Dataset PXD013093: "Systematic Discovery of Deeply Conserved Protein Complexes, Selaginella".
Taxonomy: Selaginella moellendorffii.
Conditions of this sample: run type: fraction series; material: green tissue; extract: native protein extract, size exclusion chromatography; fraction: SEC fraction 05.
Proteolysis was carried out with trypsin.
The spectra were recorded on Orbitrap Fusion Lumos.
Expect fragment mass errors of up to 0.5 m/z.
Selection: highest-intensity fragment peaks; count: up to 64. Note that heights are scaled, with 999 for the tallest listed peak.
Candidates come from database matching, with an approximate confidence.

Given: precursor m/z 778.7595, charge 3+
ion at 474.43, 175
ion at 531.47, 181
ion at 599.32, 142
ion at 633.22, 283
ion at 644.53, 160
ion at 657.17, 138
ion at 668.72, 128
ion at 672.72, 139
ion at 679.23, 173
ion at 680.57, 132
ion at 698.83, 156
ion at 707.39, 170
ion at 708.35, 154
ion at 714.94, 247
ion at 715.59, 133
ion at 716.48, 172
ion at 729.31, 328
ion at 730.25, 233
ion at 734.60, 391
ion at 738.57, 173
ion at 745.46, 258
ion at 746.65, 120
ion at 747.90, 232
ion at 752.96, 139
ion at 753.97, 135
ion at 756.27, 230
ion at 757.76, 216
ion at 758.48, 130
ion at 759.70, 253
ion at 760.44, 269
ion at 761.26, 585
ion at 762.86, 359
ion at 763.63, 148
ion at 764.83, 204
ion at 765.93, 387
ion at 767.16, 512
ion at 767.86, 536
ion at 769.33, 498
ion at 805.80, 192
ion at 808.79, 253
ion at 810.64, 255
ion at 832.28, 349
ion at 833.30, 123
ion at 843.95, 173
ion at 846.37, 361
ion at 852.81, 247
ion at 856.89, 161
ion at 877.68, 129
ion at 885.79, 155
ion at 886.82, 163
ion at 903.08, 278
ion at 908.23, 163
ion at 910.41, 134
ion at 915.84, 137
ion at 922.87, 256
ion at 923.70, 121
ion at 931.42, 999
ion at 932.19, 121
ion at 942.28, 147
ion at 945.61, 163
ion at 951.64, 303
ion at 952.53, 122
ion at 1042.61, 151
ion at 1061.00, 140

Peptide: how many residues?
A total of 22 residues.

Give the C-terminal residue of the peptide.
Arginine (R).

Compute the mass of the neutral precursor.
A neutral mass of 2333.257 Da follows from (m/z − 1.00728) × 3.

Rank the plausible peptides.
VNFIPTPPGFPNPAGIALLDQR (prob. 99%)

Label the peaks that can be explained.
931.42 = y18²⁺, 769.33 = b7, 846.37 = b17²⁺, 832.28 = y16²⁺, 810.64 = b16²⁺, 531.47 = y4, 1061.00 = y20²⁺, 715.59 = y6

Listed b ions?
b7, b16 and b17.

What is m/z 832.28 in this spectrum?
Peak at m/z 832.28, assigned y16²⁺: the last 16 residues (PPGFPNPAGIALLDQR), charge 2+.

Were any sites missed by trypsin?
None were missed.